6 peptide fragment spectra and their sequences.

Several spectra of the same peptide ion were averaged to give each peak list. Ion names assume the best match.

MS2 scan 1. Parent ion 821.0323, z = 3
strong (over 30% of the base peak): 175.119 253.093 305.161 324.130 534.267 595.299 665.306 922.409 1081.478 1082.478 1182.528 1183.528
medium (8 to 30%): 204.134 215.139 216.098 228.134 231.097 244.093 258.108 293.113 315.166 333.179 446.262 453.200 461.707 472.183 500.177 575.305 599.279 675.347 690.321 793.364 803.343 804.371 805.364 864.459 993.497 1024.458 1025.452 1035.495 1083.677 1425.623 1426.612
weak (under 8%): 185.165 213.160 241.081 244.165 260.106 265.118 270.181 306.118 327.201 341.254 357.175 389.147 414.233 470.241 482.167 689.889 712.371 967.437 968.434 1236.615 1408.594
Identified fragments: 204.13 [y_2], 333.18 [y_3], 446.26 [y_4], 575.31 [y_5], 690.32 [y_6], 805.36 [y_7], 968.43 [y_8], 1025.45 [y_9], 1082.48 [y_10], 1183.53 [y_11], 1426.61 [y_13], 253.09 [b_2], 324.13 [b_3], 534.27 [b_5], 665.31 [b_6], 793.36 [b_7], 922.41 [b_8], 461.71 [b_8 2+], 1035.50 [b_9], 315.17 [y_3-H2O], 1408.59 [y_13-H2O], 306.12 [b_3-H2O], 453.20 [b_8-NH3 2+], 216.10 [TGG internal], 244.09 [N(+0.98)Q internal], 258.11 [QE internal], 260.11 [MQ internal], 357.18 [IN(+0.98)Q internal], 389.15 [MQE internal], 470.24 [PLMQ internal], 599.28 [PLMQE internal], 712.37 [PLMQEI internal]
Candidate sequences: {"DHAPLMQEIN(+0.98)QTGGYN(+0.98)DEIEGK": "95%"}

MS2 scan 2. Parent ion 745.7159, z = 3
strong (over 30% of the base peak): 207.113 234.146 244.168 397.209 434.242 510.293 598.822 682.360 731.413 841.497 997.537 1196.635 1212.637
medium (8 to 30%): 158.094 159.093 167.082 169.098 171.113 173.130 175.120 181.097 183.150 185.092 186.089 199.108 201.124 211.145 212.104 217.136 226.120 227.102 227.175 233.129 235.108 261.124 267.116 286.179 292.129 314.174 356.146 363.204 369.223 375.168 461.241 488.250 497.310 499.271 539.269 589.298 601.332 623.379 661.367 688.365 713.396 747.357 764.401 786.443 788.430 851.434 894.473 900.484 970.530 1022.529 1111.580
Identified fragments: 234.15 [y_2], 397.21 [y_3], 199.11 [y_3 2+], 510.29 [y_4], 623.38 [y_5], 786.44 [y_6], 900.48 [y_7], 997.54 [y_8], 499.27 [y_8 2+], 235.11 [b_2], 363.20 [b_3], 434.24 [b_4], 731.41 [b_7], 894.47 [b_8], 1022.53 [b_9], 713.40 [b_7-H2O], 207.11 [a_2], 375.17 [PNY internal], 461.24 [PSLY internal], 488.25 [PNYI internal], 589.30 [PSLYQ internal], 601.33 [PNYIL internal], 764.40 [PNYILY internal]
Candidate sequences: {"AYKAPSLYQTN(+0.98)PNYILYSK": "98%"}

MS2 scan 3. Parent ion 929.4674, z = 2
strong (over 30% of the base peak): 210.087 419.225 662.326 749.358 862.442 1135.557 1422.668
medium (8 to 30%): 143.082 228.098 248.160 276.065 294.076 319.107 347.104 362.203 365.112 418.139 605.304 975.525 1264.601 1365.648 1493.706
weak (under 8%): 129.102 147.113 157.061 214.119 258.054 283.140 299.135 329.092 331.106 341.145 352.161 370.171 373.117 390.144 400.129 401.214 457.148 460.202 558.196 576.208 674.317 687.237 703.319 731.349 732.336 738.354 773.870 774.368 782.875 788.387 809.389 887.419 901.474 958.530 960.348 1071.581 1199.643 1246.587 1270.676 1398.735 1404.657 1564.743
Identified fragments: 401.21 [y_3], 788.39 [y_7], 901.47 [y_8], 1071.58 [y_10], 1199.64 [y_12], 1270.68 [y_13], 1398.74 [y_14], 460.20 [b_3]
Candidate sequences: {"C(+57.02)WIQAGAGIIAQSTPER": "90%"}

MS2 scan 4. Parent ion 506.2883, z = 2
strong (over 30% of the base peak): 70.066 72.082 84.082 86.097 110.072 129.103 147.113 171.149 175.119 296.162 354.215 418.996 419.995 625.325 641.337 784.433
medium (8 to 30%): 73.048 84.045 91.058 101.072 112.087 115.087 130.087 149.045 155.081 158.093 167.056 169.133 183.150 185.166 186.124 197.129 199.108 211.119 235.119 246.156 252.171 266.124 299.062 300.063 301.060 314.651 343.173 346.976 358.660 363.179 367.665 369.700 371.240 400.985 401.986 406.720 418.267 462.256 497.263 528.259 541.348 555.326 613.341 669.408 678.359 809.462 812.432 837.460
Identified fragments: 175.12 [y_1], 371.24 [y_3], 541.35 [y_5], 669.41 [y_6], 784.43 [y_7], 343.17 [b_3], 528.26 [b_5], 641.34 [b_6], 369.70 [b_7 2+], 837.46 [b_8], 158.09 [y_1-NH3], 354.22 [y_3-NH3], 462.26 [y_8-NH3 2+], 211.12 [b_2-NH3], 613.34 [a_6], 809.46 [a_8], 70.07 [Imm-P], 72.08 [Imm-V], 84.05 [Imm-Q-NH3], 86.10 [Imm-L/I], 101.07 [Imm-Q], 112.09 [Imm-R-NH3]
Candidate sequences: {"ARDQGLPVR": "99%"}

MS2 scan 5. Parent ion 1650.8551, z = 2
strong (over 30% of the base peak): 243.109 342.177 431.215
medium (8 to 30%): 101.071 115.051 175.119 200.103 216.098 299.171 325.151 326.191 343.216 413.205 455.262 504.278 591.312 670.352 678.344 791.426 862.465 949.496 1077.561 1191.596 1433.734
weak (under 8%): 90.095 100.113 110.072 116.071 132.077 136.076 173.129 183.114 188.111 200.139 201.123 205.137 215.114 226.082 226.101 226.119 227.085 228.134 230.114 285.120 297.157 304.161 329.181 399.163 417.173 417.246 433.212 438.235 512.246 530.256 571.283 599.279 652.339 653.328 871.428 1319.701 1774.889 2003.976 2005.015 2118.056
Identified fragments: 175.12 [y_1], 304.16 [y_2], 417.25 [y_3], 504.28 [y_4], 591.31 [y_5], 678.34 [y_6], 791.43 [y_7], 862.47 [y_8], 949.50 [y_9], 1077.56 [y_10], 1191.60 [y_11], 1319.70 [y_12], 1433.73 [y_13], 1774.89 [y_16], 652.34 [b_6-H2O], 173.13 [SL-CO internal], 183.11 [SL-H2O internal], 200.14 [IN-CO internal], 201.12 [SL internal], 215.11 [QN-CO internal], 216.10 [NT internal], 228.13 [IN internal], 230.11 [TQ internal], 243.11 [QN internal], 329.18 [INT internal], 342.18 [NNI internal], 417.17 [NTNS internal], 101.07 [Imm-Q]
Candidate sequences: {"(+42.01)-AQ(+0.98)VINTNSLSLITQNNINKNQSALSSSIER": "98%"}

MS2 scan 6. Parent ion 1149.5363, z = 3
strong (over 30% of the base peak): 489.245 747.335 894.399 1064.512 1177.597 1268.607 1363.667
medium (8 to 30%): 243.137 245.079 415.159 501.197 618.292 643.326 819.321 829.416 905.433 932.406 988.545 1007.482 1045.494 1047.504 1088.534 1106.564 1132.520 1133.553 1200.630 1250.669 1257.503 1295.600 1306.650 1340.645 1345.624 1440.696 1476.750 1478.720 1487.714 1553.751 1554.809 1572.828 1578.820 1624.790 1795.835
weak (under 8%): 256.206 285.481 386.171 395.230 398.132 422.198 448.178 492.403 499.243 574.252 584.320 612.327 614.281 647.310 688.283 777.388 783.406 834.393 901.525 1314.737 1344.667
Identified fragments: 489.25 [y_4], 618.29 [y_5], 747.34 [y_6], 894.40 [y_7], 1007.48 [y_8], 1064.51 [y_9], 1177.60 [y_10], 1306.65 [y_11], 1363.67 [y_12], 1476.75 [y_13], 1795.84 [y_16], 245.08 [b_2], 688.28 [b_6], 819.32 [b_7], 932.41 [b_8], 1045.49 [b_9], 1132.52 [b_10], 1295.60 [b_11], 1047.50 [y_9-NH3], 1345.62 [y_12-H2O], 1268.61 [b_23-NH3 2+], 243.14 [EL internal]
Candidate sequences: {"DEEGKEMILSYLN(+0.98)QGDFIGELGLFEEGQER": "98%"}

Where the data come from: The biological source of the sample is Escherichia coli. Fragmentation technique: HCD.